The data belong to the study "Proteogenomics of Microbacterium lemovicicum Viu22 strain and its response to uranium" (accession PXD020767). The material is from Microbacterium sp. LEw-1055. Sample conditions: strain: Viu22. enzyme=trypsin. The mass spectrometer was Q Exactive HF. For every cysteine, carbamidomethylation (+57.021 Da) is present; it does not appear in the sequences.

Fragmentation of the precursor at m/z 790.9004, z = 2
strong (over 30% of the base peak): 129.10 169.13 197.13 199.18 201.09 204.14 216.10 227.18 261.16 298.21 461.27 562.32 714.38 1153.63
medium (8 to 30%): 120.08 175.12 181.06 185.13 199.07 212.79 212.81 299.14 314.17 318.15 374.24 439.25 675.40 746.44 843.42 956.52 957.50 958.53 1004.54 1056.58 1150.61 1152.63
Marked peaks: 204.14 y2; 261.16 y3; 374.24 y4; 461.27 y5; 562.32 y6; 675.40 y7; 746.44 y8; 1150.61 y11; 216.10 b2; 129.10 y1-H2O; 199.07 b2-NH3; 299.14 b3-H2O; 120.08 imm. F
Peptide candidates:
* SQTNFEQALTSLGGK | high, 99%
Mods: none | Elemental formula: C67H109N19O25 | Calculated mass: 1579.7842 Da | Mass error: +1.3 ppm | Bonds covered: 9 of 14